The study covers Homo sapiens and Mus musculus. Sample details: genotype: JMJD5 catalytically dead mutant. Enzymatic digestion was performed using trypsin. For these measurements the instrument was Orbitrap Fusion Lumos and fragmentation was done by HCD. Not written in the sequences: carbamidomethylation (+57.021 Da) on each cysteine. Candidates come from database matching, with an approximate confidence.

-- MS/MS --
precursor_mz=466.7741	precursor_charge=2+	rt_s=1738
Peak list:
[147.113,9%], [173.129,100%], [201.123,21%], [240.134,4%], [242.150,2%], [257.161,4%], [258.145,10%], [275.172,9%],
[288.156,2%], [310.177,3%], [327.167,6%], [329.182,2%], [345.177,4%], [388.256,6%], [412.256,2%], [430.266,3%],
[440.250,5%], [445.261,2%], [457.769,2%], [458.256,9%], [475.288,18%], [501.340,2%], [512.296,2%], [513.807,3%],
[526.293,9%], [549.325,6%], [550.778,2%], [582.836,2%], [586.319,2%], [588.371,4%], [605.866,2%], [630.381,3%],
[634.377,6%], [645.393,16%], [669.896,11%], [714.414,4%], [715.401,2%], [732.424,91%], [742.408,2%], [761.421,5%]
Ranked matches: {"SLSGISLQK": "firm, 99%"}
Modifications: none; Calculated mass: 931.5338 Da; Mass error: -0.2 ppm; Intensity explained: 80%; Backbone bonds with an ion: 7 of 8; Peptide ends: one end was not made by the enzyme
Fragment ions: y1 at 147.113, a2 at 173.129, b2 at 201.123, internal-LQ at 242.150, y2-H2O at 257.161, y2-NH3 at 258.145, y2 at 275.172, b3 at 288.156, b4-H2O at 327.167, internal-SLQ at 329.182, b4 at 345.177, y3 at 388.256, b5-H2O at 440.250, parent-H2O++ at 457.769, y4 at 475.288, y5 at 588.371, y6 at 645.393, y7-H2O at 714.414, y7-NH3 at 715.401, y7 at 732.424